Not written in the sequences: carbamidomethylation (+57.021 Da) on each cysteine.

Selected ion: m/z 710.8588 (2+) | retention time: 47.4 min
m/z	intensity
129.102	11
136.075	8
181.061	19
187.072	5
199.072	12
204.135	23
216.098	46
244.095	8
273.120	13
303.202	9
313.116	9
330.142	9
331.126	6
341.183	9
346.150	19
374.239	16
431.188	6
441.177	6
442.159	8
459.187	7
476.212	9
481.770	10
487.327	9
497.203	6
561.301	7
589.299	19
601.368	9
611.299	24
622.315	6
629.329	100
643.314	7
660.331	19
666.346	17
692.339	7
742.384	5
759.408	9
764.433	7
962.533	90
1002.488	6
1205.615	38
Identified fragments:
- 204.135: y2
- 303.202: y3
- 374.239: y4
- 487.327: y5
- 601.368: y6
- 764.433: y7
- 962.533: y9
- 481.770: y9++
- 1205.615: y12
- 216.098: b2
- 273.120: b3
- 330.142: b4
- 459.187: b5
- 129.102: y1-H2O
- 199.072: b2-NH3
- 313.116: b4-NH3
- 441.177: b5-H2O
- 442.159: b5-NH3
- 431.188: a5
- 187.072: int. GE
- 244.095: int. GGE
- 476.212: int. PTYN
- 589.299: int. PTYNI
- 660.331: int. PTYNIA
- 136.075: immonium Y
Sequence: SQGGEPTYNIAVGK
Reliability: very high, 99%
Elemental formula: C61H97N17O22
Calculated monoisotopic mass: 1419.6994 Da
Share of listed intensity explained: 62%
Bond coverage: 10 of 13
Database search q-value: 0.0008
Protein match: Profilin (pfn2b, A0A0R4IPL1)
Protein positions: 92-105
Species: Danio rerio
Neutral mass: 1419.703 Da

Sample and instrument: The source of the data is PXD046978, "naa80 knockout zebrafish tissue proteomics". The sample originates from Danio rerio. Digestion protease: trypsin. Spectra were recorded on Orbitrap Exploris 480 using HCD fragmentation.